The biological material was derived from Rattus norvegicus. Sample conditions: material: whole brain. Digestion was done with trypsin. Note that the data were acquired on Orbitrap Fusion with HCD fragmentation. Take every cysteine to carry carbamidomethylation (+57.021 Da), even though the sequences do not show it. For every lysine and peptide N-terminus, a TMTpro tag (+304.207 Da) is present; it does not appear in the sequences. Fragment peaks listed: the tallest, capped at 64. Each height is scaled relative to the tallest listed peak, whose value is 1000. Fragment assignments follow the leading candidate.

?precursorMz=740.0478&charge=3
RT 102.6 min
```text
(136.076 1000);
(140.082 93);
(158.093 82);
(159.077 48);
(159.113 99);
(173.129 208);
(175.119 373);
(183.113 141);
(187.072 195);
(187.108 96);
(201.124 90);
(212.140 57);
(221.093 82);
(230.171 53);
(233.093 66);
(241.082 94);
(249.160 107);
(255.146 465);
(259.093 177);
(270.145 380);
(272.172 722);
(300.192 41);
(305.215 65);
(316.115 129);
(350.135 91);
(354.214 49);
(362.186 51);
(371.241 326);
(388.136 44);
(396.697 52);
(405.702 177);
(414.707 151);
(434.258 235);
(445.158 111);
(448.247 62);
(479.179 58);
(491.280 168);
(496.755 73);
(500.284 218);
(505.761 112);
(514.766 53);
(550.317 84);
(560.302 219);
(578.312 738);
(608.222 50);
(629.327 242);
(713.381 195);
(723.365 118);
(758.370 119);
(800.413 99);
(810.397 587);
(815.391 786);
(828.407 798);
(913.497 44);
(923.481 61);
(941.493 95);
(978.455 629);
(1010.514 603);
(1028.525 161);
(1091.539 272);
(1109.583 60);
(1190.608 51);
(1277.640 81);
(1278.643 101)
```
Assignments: 175.12 [y1], 272.17 [y2], 371.24 [y3], 500.28 [y4], 629.33 [y5], 758.37 [y6], 815.39 [y7], 978.46 [y8], 1091.54 [y9], 1190.61 [y10], 1277.64 [y11], 434.26 [b1], 491.28 [b2], 578.31 [b3], 828.41 [b5], 941.49 [b6], 1028.53 [b7], 158.09 [y1-NH3], 255.15 [y2-NH3], 354.21 [y3-NH3], 560.30 [b3-H2O], 723.37 [b4-H2O], 810.40 [b5-H2O], 923.48 [b6-H2O], 1010.51 [b7-H2O], 1109.58 [b8-H2O], 550.32 [a3], 800.41 [a5], 913.50 [a6], 159.08 [int GE-CO], 159.11 [int SV-CO], 173.13 [int SI-CO], 183.11 [int SI-H2O], 187.07 [int GE], 187.11 [int SV], 201.12 [int SI], 221.09 [int YG], 241.08 [int EE-H2O], 259.09 [int EE], 300.19 [int ISV], 316.12 [int GEE], 350.14 [int YGE], 388.14 [int EEE], 445.16 [int GEEE], 479.18 [int YGEE], 136.08 [imm. Y], 305.22 [whole tag], 1278.64 [y11 M+1]
Peptide call: EGSYSISVLYGEEEVPR [firm]
Chemical formula: C92[13C]7H153N21[15N]2O34
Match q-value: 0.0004
Source protein: Filamin A (Flna, A0A8I5ZV49)
Measured neutral mass: 2217.122 Da
Residues whose order the peaks leave open: Y4-S5